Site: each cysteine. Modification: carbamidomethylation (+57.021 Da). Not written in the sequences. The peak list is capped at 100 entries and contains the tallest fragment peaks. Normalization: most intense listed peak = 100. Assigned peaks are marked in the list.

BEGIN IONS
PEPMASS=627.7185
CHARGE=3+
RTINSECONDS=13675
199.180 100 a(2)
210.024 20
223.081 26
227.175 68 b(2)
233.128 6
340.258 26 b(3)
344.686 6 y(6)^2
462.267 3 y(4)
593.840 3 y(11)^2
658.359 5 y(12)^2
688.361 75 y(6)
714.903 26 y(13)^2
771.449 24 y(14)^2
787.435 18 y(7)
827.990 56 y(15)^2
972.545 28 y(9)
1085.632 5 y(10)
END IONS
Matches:
#1 LILLLETLGKVPESISR | weak, 50%
#2 LLLLIETLGKVPESISR | weak, 50%
Leucine and isoleucine cannot be told apart here.

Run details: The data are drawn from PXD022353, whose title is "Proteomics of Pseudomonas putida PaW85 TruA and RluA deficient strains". Sampled organism(s): Pseudomonas putida KT2440. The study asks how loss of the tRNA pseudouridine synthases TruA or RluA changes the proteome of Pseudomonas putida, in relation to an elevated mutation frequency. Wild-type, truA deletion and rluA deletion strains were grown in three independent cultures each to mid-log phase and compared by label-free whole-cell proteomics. The sample: strain: PaW85 (KT2440 isogenic); material: whole cells; genotype: rluA deletion; medium: M9 glucose + casamino acids; time: mid-log phase. Enzyme used for proteolysis: trypsin. Mass spectrometer used: LTQ Orbitrap XL.